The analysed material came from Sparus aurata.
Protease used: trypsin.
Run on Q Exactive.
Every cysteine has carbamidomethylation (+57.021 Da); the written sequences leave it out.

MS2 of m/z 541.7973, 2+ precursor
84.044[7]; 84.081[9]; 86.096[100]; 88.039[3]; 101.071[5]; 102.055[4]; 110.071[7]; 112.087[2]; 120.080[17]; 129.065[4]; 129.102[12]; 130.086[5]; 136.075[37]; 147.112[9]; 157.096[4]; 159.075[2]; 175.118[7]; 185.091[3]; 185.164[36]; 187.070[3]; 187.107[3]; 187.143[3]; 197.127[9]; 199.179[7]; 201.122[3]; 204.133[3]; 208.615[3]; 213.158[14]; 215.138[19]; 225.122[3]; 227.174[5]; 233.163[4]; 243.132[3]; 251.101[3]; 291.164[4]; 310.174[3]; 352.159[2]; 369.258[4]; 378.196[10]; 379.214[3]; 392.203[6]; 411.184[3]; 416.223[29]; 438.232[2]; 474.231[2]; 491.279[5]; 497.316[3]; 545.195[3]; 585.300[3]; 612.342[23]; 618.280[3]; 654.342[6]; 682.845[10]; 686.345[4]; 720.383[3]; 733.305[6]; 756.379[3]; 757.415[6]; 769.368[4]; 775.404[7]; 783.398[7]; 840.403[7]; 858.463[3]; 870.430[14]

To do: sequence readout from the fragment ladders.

The precursor at m/z 541.7973, charge 2+, has a neutral mass of 1081.580 Da.

We read the y series from the C-terminus, starting from water plus a proton (19.018):
y1 147.112: +128.094 = K
y2 310.174: +163.062 = Y
y3 438.232: +128.058 = Q
y4 585.300: +147.068 = F
y5 686.345: +101.045 = T
y6 783.398: +97.053 = P
y7 870.430: +87.032 = S
The last y ion falls 212.16 short of MH+, which corresponds to a gap that fits L/I + V (order open)

These steps get as far as <gap 212.16>SPTFQYK, leaving the gaps open.

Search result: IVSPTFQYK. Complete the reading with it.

212.16 Da is IV, whose residues add up to 212.152.
The whole peptide comes to 1081.581 Da, against 1081.580 measured.

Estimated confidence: secure, 99%
Labelled peaks: y1 (147.112), y2 (310.174), y3 (438.232), y4 (585.300), y5 (686.345), y6 (783.398), y6++ (392.203), y7 (870.430), b2 (213.158), y1-H2O (129.102), y1-NH3 (130.086), a2 (185.164), SP-CO internal (157.096), SP internal (185.091), VS internal (187.107), PTFQ internal (474.231), immonium Q-NH3 (84.044), immonium K-NH3 (84.081), immonium L/I (86.096), immonium Q (101.071), immonium F (120.080), immonium Y (136.075)